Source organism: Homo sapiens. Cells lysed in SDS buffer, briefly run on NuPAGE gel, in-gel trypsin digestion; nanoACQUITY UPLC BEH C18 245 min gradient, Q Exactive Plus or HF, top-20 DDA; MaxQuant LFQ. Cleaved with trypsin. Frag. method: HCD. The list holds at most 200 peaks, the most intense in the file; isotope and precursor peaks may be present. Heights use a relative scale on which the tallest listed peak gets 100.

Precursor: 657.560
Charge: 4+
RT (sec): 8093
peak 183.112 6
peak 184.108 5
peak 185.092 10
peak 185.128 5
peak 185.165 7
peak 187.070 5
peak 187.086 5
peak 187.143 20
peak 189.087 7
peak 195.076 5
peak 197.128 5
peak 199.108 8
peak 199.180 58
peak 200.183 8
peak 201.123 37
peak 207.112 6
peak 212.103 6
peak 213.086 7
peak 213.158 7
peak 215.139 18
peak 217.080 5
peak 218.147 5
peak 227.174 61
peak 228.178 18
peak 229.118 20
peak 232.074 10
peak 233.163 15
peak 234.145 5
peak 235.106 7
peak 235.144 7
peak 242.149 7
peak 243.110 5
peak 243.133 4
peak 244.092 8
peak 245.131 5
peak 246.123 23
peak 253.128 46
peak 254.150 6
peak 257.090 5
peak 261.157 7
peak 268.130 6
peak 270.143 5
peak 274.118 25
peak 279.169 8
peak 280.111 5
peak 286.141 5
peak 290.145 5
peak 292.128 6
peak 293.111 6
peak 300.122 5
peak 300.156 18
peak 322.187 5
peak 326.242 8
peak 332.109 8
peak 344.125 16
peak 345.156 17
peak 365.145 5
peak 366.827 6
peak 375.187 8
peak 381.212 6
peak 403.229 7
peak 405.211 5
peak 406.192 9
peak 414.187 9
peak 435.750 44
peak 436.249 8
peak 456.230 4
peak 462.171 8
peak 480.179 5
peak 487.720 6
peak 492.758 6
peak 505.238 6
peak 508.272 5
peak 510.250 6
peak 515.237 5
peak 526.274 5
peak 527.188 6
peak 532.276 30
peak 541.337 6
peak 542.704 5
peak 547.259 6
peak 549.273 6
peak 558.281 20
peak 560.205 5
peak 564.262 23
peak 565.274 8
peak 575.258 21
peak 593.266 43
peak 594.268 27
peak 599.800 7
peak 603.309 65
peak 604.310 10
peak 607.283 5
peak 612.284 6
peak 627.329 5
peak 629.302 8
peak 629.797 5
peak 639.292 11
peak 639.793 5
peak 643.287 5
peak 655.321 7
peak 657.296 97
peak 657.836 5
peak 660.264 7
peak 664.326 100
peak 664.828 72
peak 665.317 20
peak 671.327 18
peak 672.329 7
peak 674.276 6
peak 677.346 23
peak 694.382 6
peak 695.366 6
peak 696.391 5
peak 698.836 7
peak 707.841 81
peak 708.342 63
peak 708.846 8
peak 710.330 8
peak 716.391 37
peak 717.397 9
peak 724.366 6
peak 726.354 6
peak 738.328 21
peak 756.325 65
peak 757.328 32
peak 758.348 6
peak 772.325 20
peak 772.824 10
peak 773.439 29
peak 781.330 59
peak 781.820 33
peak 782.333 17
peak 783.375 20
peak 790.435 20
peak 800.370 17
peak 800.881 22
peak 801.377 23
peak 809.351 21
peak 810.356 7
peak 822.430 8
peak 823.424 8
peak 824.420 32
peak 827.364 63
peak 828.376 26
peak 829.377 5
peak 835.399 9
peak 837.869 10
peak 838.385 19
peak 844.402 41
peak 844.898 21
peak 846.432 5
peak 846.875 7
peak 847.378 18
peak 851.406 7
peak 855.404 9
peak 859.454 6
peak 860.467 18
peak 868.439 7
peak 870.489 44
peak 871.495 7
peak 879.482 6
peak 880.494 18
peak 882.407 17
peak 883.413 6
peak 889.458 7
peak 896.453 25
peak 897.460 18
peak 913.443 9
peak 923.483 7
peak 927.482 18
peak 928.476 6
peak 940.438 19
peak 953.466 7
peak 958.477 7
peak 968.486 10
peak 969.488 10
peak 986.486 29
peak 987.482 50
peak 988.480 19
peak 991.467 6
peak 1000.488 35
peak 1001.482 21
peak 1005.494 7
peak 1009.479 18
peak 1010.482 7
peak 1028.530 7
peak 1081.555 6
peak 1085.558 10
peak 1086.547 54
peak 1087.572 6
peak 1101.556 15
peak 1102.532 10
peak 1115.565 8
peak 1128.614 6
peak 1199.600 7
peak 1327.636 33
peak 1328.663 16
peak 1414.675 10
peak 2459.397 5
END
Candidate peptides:
* [Acetyl]-AHDGGIYAISWSPDSTHLLSASGDK [fairly confident]
Formula: C115H171N31O40
Calculated monoisotopic mass: 2626.2300 Da
Bond coverage: 16 of 24
Species: Homo sapiens
Measured neutral mass: 2626.211 Da
Residues the ladder does not order: H2-G5, P13-D14, S20-A21, S22-K25
Fragment assignments: 274.118 y6-NH3++, 405.211 GIYA internal, 406.192 y4, 414.187 b8++, 462.171 b5-H2O, 480.179 b5, 505.238 b10-H2O++, 549.273 y11-H2O++, 558.281 y11++, 564.262 y6, 565.274 a6, 575.258 b6-H2O, 593.266 b6, 594.268 b6 M+1, 607.283 b11++, 629.302 y24++++, 655.321 y13-H2O++, 664.326 y13++, 664.828 y13++ M+1, 677.346 y7, 698.836 y14-H2O++, 707.841 y14++, 708.342 y14++ M+1, 708.846 y14++ M+2, 738.328 b7-H2O, 756.325 b7, 757.328 b7 M+1, 790.435 y8, 800.881 y15++, 801.377 y15++ M+1, 809.351 b8-H2O, 810.356 b8-H2O M+1, 827.364 b8, 835.399 y16-H2O++, 844.402 y16++, 844.898 y16++ M+1, 927.482 y9, 940.438 b9, 1009.479 b10-H2O, 1010.482 b10-H2O M+1, 1028.530 y10, 1102.532 b21-H2O++, 1115.565 y11, 1327.636 y13, 1414.675 y14